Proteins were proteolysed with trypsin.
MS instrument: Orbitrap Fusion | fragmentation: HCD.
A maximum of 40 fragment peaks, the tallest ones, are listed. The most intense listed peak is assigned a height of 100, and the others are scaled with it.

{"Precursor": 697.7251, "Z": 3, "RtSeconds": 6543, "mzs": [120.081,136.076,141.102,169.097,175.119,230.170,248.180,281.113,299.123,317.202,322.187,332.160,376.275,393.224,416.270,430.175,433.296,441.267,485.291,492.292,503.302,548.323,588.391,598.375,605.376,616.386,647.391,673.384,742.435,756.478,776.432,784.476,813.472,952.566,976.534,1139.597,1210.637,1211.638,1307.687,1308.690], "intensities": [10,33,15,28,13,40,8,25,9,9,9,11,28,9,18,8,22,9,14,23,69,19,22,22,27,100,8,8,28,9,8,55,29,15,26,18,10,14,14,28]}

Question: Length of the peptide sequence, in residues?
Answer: Its length is 17 residues.

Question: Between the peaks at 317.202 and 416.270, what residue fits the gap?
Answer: The gap equals 99.068 and corresponds to valine (V), which has a residue mass of 99.068.

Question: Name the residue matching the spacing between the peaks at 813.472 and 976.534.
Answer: Spacing 163.062 -> tyrosine (Y), residue mass 163.063.

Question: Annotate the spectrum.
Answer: 175.119 y1 +R | 322.187 y2 +F | 393.224 y3 +A | 492.292 y4 +V | 605.376 y5 +L | 742.435 y6 +H | 813.472 y7 +A | 976.534 y8 +Y | 1139.597 y9 +Y | 1210.637 y10 +A | 1307.687 y11 +P | 317.202 b1 +[TMT6plex]-S | 416.270 b2 +V | 503.302 b3 +S | 616.386 b4 +I | 784.476 b6 +PA | 952.566 b8 +PA | 485.291 b3-H2O | 598.375 b4-H2O | 588.391 a4 | 756.478 a6 | 141.102 int. PA-CO | 169.097 int. PA | 332.160 int. PAY | 120.081 immonium F | 136.076 immonium Y | 230.170 intact tag | 1211.638 y10 M+1

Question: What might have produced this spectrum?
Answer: [TMT6plex]-SVSIPAPAYYAHLVAFR - 99%

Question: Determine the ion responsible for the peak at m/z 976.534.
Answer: m/z 976.534 is due to y8, that is, the last 8 residues (YAHLVAFR), charge 1+.